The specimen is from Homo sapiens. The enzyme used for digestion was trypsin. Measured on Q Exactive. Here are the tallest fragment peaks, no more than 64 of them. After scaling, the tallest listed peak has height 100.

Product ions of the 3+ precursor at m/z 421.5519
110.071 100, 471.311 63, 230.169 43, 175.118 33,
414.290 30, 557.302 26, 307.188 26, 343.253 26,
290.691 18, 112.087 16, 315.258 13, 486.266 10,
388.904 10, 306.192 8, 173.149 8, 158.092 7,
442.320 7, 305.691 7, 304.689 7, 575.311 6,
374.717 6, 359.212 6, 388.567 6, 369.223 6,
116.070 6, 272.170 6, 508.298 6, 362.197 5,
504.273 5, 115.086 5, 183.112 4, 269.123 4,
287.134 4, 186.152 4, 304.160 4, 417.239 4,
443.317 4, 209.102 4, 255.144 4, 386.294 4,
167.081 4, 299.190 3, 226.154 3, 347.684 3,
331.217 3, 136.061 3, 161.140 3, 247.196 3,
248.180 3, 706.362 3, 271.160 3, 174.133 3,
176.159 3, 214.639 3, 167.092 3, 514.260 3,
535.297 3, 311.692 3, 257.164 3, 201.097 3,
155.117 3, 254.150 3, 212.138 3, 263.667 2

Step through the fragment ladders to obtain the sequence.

For the precursor at m/z 421.5519 in charge state 3+, the neutral mass is 1261.634 Da.

y ladder, read from the C-terminal end, beginning with water plus a proton (19.018):
y1 175.118: +156.100 = R
y2 304.160: +129.042 = E
y3 417.239: +113.079 = L/I
Last y -> MH+ (whole peptide): 845.40 = a gap (residues unknown)

Starting from a proton (1.007), the b series reads from the N-terminus:
b1 343.253: +342.246 = L/I with the terminal +229.16
b2 414.290: +71.037 = A
b3 471.311: +57.021 = G

Joining the ladders at b 471.311 and y 417.239: 375.10 = a gap (residues unknown)

That gives (+229.16)-LAG{375.10}LER; these steps do not settle the rest. L is written for L/I.

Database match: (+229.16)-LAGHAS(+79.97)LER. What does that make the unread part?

HAS(+79.97) weighs 375.094, for the gap of 375.10.
Its calculated mass is 1261.638 Da, and the precursor gives 1261.634.

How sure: confident
Assignments: 110.071 immonium H; 471.311 b3; 230.169 tag ion; 175.118 y1; 414.290 b2; 557.302 y5-H3PO4; 343.253 b1; 112.087 immonium R-NH3; 315.258 a1; 486.266 y4-H3PO4; 158.092 y1-NH3; 304.689 b4 2+; 374.717 b6-H3PO4 2+; 287.134 y2-NH3; 304.160 y2; 417.239 y3; 443.317 a3; 209.102 HA internal; 386.294 a2; 347.684 y6-H3PO4 2+